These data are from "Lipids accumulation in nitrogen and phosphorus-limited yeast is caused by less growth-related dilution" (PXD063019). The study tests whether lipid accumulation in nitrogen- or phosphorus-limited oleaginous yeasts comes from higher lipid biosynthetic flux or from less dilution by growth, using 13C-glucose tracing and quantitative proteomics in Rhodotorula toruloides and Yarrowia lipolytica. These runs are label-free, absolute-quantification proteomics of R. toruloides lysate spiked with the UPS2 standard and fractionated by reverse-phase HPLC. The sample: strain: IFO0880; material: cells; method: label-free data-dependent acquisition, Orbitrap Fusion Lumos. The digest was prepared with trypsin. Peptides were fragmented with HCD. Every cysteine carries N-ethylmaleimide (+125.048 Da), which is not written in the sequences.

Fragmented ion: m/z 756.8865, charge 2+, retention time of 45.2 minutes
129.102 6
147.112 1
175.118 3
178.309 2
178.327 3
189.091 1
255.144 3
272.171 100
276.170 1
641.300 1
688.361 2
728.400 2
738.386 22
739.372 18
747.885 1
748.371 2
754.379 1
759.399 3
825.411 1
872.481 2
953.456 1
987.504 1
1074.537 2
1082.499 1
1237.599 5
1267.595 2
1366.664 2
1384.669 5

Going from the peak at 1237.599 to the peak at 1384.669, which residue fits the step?
The step is 147.070; phenylalanine (F) has residue mass 147.068 and matches it.

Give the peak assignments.
129.102: y(1)-18; 147.112: y(1); 276.170: b(2); 641.300: b(5); 688.361: y(7); 747.885: precursor-18^2+; 748.371: precursor-17^2+; 754.379: b(6); 759.399: y(8); 825.411: b(7); 872.481: y(9); 953.456: b(9); 987.504: y(10); 1074.537: y(11); 1082.499: b(10); 1237.599: y(12); 1267.595: b(12); 1366.664: b(13); 1384.669: y(13)

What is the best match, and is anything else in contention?
KFYSDLAGAENAVK
Probability correct: 99%

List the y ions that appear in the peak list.
y1, y7, y8, y9, y10, y11, y12 and y13.

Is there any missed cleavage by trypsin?
1: after K1.

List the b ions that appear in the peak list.
b2, b5, b6, b7, b9, b10, b12 and b13.